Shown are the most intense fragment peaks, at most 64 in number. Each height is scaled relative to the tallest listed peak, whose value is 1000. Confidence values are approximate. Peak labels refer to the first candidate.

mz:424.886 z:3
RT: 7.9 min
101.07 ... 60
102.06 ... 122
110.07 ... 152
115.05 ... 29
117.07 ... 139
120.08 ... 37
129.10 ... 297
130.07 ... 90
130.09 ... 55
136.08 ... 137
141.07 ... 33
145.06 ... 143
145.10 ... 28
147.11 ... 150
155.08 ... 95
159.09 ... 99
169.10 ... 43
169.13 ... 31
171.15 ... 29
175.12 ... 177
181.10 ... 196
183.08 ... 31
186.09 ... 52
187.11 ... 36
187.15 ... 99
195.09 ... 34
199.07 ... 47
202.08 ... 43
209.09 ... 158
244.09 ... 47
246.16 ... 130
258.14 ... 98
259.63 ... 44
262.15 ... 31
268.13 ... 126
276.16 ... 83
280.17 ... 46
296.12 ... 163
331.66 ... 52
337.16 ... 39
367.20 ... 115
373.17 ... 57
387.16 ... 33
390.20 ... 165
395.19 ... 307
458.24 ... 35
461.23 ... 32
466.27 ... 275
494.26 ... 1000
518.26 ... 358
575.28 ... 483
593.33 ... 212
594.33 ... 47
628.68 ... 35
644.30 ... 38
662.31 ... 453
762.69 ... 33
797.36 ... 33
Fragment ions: 147.11 = y1 +K | 276.16 = y2 +E | 390.20 = y3 +N | 518.26 = y5 +GA | 259.63 = y5(2+) | 575.28 = y6 +G | 662.31 = y7 +S | 331.66 = y7(2+) | 129.10 = y1-18 | 130.09 = y1-17 | 258.14 = y2-18 | 130.07 = y2-17(2+) | 373.17 = y3-17 | 644.30 = y7-18 | 199.07 = b2-18 | 296.12 = b3-18 | 395.19 = b4-18 | 494.26 = b5-18 | 593.33 = b6-18 | 115.05 = int. GG | 117.07 = int. SG-28 | 145.06 = int. SG | 169.10 = int. VS-18 | 186.09 = int. AN | 187.11 = int. VS | 202.08 = int. SGG | 244.09 = int. NE | 102.06 = imm. E
Likeliest peptide: DTPVVVSGGANEK
Confidence in the match: 99%
Competing matches: -
Modified residues: none; Molecular formula: C53H89N15O21; Monoisotopic mass: 1271.6357 Da; Explained intensity: 67%; Backbone bonds with an ion: 6 of 12; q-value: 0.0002; Protein's organism: Myxococcus xanthus; Precursor neutral mass: 1271.636 Da; Residues whose order the peaks leave open: D1-V6, G9-A10

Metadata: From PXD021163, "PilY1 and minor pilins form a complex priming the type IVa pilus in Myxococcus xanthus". Sample source (organism): Myxococcus xanthus DK 1622. The digest was prepared with trypsin. Analysis was carried out on Q Exactive.